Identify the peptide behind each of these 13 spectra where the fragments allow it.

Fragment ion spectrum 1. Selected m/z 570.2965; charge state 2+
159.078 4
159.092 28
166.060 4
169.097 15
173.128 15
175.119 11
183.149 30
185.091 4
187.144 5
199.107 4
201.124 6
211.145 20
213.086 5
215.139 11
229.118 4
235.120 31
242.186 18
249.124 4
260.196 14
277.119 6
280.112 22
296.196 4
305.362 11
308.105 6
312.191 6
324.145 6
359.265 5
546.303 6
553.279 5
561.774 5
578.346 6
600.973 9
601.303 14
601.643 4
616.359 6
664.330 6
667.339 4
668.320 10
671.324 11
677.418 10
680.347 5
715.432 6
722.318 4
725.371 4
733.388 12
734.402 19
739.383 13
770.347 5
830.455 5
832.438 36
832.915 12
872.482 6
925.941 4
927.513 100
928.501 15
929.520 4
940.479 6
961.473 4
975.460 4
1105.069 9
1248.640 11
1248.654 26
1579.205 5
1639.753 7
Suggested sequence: no confident match

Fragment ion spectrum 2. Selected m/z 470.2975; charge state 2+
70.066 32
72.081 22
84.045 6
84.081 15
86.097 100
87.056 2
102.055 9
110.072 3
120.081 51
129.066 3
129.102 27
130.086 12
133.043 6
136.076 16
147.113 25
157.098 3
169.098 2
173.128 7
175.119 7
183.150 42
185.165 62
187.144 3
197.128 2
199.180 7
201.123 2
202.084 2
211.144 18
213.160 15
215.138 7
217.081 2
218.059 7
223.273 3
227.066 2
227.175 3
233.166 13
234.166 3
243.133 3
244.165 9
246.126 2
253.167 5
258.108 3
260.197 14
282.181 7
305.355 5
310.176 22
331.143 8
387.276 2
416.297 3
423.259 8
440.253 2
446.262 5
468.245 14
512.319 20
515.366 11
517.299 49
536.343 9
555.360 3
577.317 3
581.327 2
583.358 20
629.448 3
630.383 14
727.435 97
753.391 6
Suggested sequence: VIPIAGELK
Reliability: strong, 95%
Other candidates: none found
Fragment annotation:
70.066 P immonium
72.081 V immonium
84.045 E-H2O immonium
84.081 K-NH3 immonium
86.097 L/I immonium
102.055 E immonium
129.066 int(AG)
129.102 y1-H2O
130.086 y1-NH3
147.113 y1
183.150 int(IP-CO)
185.165 a2
211.144 int(IP)
213.160 b2
215.138 int(EL-CO)
243.133 int(EL)
258.108 int(AGE)
260.197 y2
282.181 int(PIA)
446.262 y4
468.245 int(PIAGE)
517.299 y5
581.327 int(PIAGEL)
630.383 y6
727.435 y7

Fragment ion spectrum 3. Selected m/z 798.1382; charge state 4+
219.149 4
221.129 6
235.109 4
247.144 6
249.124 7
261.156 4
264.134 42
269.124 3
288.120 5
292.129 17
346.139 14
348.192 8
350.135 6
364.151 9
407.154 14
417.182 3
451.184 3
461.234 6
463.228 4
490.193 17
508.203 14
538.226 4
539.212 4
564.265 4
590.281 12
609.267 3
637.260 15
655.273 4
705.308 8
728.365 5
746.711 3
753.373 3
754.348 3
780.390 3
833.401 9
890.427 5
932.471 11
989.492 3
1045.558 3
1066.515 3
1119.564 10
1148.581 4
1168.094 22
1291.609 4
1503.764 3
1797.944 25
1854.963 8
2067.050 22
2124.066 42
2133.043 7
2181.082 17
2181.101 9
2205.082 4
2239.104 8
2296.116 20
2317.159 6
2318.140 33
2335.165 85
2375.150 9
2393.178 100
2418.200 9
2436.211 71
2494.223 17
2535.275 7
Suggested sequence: none found

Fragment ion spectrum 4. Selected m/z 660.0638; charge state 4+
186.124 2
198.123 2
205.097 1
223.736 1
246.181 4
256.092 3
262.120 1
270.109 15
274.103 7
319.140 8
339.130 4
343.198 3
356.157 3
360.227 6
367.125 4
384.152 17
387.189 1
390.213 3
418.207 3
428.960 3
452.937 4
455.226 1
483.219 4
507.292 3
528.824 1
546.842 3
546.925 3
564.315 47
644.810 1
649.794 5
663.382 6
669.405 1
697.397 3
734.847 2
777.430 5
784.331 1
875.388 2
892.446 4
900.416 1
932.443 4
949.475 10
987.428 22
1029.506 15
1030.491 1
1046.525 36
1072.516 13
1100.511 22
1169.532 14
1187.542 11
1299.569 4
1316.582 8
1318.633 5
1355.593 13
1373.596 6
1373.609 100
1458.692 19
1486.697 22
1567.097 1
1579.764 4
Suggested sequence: unassigned

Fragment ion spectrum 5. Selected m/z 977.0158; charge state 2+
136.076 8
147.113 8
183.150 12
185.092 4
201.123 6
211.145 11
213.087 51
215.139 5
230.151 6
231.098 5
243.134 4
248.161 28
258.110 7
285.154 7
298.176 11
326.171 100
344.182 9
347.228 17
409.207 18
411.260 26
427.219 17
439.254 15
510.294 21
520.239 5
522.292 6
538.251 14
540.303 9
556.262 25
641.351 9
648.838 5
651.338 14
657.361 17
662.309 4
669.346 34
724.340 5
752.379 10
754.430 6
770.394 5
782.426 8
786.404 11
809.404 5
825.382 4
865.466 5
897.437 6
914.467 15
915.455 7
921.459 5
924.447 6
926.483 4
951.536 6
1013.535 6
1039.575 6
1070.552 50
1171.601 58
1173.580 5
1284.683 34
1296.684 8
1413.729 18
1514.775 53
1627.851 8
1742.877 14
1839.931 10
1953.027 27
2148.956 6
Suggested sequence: IPDLTAKM[+15.9949]NELVSKYSK
Reliability: weak, 40%
Other candidates: none found
Fragment annotation:
136.076 Y immonium
147.113 y1
183.150 a2
211.145 b2
298.176 a3
326.171 b3
411.260 a4
427.219 int(PDLT)
439.254 b4
522.292 b5-H2O
540.303 b5
770.394 b14-NH3++
1413.729 y12
1514.775 y13
1627.851 y14
1742.877 y15
1839.931 y16
1953.027 precursor

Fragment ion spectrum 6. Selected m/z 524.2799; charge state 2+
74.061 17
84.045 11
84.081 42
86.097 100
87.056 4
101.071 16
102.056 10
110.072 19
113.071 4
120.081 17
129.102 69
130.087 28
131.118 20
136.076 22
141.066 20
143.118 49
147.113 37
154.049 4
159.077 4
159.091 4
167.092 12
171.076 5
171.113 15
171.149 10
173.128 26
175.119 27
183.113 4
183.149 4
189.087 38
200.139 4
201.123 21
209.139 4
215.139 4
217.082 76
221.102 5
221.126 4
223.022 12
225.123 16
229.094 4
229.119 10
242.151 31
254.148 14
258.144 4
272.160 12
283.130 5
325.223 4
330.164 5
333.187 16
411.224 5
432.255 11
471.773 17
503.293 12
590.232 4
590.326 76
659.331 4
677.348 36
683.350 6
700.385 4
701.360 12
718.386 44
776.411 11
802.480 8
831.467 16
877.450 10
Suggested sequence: ESLQAMVAAK
Reliability: weak, 45%
Other candidates: SELQSAVSAR, very weak, 5%
More than one peptide fits the precursor and some of the fragments.
Fragment annotation for the first candidate:
84.045 E-H2O immonium
84.081 K-NH3 immonium
86.097 L/I immonium
101.071 Q immonium
102.056 a1
129.102 y1-H2O
130.087 y1-NH3
143.118 int(VA-CO)
147.113 y1
171.113 int(VA)
189.087 a2
200.139 y2-H2O
201.123 y2-NH3
217.082 b2
242.151 int(LQ)
272.160 y3-NH3
330.164 b3
590.326 y6
701.360 y7-NH3
718.386 y7
831.467 y8

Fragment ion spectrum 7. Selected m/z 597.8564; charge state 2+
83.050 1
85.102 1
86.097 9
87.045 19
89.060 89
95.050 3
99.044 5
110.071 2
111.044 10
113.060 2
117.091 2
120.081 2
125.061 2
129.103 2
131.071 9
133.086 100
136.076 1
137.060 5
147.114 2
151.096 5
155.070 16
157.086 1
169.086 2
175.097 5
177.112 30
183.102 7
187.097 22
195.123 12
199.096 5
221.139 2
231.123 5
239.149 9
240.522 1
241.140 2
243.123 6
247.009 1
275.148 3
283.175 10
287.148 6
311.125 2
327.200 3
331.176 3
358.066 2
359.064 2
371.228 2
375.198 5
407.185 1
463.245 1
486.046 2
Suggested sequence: none found

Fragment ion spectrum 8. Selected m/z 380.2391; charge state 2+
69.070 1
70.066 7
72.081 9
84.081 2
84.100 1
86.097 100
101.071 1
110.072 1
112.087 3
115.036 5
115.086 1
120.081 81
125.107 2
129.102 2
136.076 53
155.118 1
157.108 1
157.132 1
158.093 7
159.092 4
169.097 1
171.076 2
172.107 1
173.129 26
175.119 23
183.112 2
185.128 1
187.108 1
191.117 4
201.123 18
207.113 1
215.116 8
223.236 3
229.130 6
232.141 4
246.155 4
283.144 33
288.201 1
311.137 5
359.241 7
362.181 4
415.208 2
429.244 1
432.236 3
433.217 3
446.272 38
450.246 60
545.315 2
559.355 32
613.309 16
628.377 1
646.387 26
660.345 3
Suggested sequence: LSISIAR
Reliability: very strong, 98%
Other candidates: none found
Fragment annotation:
86.097 L/I immonium
112.087 R-NH3 immonium
157.108 y1-H2O
157.132 int(IA-CO)
158.093 y1-NH3
173.129 a2
175.119 y1
183.112 b2-H2O
185.128 int(IA)
201.123 b2
229.130 y2-NH3
246.155 y2
359.241 y3
429.244 y4-NH3
446.272 y4
559.355 y5
628.377 y6-H2O
646.387 y6

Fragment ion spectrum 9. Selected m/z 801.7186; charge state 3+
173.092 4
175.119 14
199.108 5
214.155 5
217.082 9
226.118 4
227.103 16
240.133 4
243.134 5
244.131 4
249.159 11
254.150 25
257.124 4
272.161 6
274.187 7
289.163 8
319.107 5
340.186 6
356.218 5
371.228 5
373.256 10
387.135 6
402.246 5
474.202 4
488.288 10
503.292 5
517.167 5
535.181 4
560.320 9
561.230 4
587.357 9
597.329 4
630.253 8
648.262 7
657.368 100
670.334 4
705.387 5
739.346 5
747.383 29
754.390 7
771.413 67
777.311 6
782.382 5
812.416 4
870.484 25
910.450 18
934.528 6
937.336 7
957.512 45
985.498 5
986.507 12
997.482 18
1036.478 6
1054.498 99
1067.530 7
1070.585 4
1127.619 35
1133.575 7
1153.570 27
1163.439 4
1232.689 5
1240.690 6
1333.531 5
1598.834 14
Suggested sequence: SESC[+57.0215]ALEC[+57.0215]PELGLSVNPGTLGGR
Reliability: strong, 90%
Other candidates: none found
Fragment annotation:
175.119 y1
199.108 int(PE-CO)
217.082 b2
227.103 int(PE)
243.134 int(LE)
254.150 int(GTL-H2O)
272.161 int(GTL)
289.163 y3
319.107 int(SC[+57.0215]A)
340.186 int(PEL)
371.228 int(LGLS)
387.135 int(EC[+57.0215]P)
402.246 y4
474.202 int(C[+57.0215]ALE)
503.292 y5
517.167 b5-H2O
535.181 b5
560.320 y6
597.329 int(PELGLS)
630.253 b6-H2O
648.262 b6
657.368 y7
754.390 y8-NH3
771.413 y8
777.311 b7
870.484 y9
937.336 b8
957.512 y10
1070.585 y11
1127.619 y12
1163.439 b10
1240.690 y13
1333.531 b12

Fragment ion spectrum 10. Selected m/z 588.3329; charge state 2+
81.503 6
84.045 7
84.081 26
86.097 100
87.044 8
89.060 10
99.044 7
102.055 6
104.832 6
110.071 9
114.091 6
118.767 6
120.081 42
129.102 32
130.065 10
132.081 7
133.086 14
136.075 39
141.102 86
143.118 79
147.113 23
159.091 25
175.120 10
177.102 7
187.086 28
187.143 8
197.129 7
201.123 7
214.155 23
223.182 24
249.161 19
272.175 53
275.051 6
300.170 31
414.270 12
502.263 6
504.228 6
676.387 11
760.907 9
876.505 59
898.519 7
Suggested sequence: not identified

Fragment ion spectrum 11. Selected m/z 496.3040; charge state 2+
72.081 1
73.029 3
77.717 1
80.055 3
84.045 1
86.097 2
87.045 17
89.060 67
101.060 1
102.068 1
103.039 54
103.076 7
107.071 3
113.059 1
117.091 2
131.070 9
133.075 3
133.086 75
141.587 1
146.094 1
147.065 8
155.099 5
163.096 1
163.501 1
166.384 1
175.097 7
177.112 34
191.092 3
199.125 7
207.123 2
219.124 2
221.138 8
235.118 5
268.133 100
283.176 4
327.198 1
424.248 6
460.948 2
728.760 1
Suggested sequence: none found

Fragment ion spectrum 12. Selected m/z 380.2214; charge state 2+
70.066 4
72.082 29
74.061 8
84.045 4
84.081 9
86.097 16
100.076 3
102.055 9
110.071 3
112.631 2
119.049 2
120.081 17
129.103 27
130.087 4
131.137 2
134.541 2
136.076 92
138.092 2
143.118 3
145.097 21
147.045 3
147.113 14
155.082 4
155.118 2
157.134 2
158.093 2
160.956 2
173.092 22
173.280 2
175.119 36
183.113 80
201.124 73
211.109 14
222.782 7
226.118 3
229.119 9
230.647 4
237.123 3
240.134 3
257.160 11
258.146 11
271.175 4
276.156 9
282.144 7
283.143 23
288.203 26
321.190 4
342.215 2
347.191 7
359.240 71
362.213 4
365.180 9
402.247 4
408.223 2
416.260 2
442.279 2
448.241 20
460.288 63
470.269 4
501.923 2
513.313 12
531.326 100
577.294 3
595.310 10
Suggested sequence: EVATAIR
Reliability: strong, 85%
Other candidates: none found
Fragment annotation:
72.082 V immonium
74.061 T immonium
84.045 E-H2O immonium
86.097 L/I immonium
102.055 a1
145.097 int(AT-CO)
155.082 int(AT-H2O)
158.093 y1-NH3
173.092 int(AT)
175.119 y1
201.124 a2
211.109 b2-H2O
229.119 b2
230.647 y4++
257.160 y5-H2O++
271.175 y2-NH3
282.144 b3-H2O
288.203 y2
342.215 y3-NH3
359.240 y3
442.279 y4-H2O
460.288 y4
513.313 y5-H2O
531.326 y5

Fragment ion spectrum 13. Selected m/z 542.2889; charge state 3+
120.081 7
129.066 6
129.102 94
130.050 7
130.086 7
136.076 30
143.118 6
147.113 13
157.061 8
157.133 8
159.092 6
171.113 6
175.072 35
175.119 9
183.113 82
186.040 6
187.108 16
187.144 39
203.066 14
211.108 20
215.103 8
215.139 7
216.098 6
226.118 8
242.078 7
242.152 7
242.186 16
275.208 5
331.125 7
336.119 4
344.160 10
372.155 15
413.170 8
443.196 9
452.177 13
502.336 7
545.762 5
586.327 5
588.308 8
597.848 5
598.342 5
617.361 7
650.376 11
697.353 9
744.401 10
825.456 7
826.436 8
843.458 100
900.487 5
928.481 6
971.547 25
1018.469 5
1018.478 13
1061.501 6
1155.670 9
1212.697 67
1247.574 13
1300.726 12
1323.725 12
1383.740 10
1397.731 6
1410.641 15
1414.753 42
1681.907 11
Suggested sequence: no confident match

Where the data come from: The sample was obtained from Verticillium dahliae JR2. Proteins were cut into peptides with trypsin. Instrument: Q Exactive HF. Fragments with a clear isotope pattern were recalculated as singly charged ions.